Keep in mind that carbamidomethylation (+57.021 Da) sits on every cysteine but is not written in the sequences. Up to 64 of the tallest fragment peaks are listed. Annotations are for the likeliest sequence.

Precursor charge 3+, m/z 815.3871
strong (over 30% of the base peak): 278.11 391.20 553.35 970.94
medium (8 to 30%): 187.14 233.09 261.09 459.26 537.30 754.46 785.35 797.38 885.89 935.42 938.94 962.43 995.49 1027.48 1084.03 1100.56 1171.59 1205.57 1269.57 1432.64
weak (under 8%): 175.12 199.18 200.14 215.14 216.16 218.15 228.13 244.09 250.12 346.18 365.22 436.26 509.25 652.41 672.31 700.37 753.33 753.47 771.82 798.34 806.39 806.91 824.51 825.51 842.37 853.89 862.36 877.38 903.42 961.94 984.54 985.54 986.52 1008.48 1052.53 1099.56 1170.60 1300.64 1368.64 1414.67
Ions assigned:
218.15 → y2 +AK
365.22 → y3 +F
436.26 → y4 +A
537.30 → y5 +T
700.37 → y6 +Y
1008.48 → y10
1269.57 → y13 +GGM[Oxidation]
1432.64 → y14 +Y
785.35 → y15(2+) +H
842.37 → y16(2+) +N
885.89 → y17(2+) +S
935.42 → y18(2+) +V
970.94 → y19(2+) +A
1027.48 → y20(2+) +I
1084.03 → y21(2+) +L
278.11 → b2 +YN
391.20 → b3 +L
200.14 → y2-18
1205.57 → y13-64
1368.64 → y14-64
853.89 → y17-64(2+)
877.38 → y17-17(2+)
903.42 → y18-64(2+)
938.94 → y19-64(2+)
961.94 → y19-18(2+)
962.43 → y19-17(2+)
995.49 → y20-64(2+)
261.09 → b2-17
250.12 → a2
228.13 → NL internal
Possible identities: {"YNLIAVSNHYGGM[Oxidation]GGGHYTAFAK": 0.99}
Matched intensity: 62%; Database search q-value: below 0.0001; Species: Mus musculus; Stretches of unproven order: Y1-N2, G11-M13, G14-H17, A22-K23
Probably mixed in: TLNEADCATVPPAIR (2+), giving y1 175.12, b2 215.14, y5 553.35, y6 652.41, y8 824.51, y9 984.54, y10 1099.56, y11 1170.60

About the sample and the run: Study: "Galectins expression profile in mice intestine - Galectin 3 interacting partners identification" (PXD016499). The biological source of the sample is Mus musculus. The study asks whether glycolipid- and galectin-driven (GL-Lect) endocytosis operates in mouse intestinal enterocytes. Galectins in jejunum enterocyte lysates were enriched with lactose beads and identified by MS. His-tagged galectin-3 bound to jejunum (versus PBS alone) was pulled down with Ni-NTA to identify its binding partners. Experimental condition: strain: C57BL/6; material: jejunum enterocytes. Peptides were generated by digestion with trypsin. Note that fragmentation was by HCD.